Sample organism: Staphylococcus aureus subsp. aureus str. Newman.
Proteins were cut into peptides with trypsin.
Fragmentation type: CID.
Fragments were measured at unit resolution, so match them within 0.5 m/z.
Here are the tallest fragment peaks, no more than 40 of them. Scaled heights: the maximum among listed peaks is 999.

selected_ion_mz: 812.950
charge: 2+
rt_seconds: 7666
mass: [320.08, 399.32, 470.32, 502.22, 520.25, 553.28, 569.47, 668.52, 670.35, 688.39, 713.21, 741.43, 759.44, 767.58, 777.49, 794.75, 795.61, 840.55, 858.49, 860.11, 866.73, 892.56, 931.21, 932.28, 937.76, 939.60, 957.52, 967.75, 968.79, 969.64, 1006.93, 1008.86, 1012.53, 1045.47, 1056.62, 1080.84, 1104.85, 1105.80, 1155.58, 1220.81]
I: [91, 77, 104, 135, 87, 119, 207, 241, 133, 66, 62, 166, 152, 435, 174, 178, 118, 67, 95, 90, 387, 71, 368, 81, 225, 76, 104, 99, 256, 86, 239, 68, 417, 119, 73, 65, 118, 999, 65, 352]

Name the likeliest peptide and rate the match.
1) EAGFDPAAVVVVATIR[+10.0083]: 0.99

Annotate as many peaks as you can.
y3	399.32
y4	470.32
b5-H2O	502.22
b5	520.25
y5	569.47
y6	668.52
b7-H2O	670.35
b7	688.39
y14++	713.21
b8-H2O	741.43
b8	759.44
y7	767.58
b9-H2O	840.55
b9	858.49
y8	866.73
y9	937.76
b10-H2O	939.60
b10	957.52
y10	1008.86
b11	1056.62
y11	1105.80
b12	1155.58
y12	1220.81

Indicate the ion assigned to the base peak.
Peak m/z 1105.80 -> y11: the last 11 residues (PAAVVVVATIR), charge 1+.

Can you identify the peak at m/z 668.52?
The signal at m/z 668.52 corresponds to y6, namely the last 6 residues (VVATIR), charge 1+.

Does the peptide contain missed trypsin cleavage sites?
No site was missed.

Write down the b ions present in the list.
b5, b7, b8, b9, b10, b11 and b12.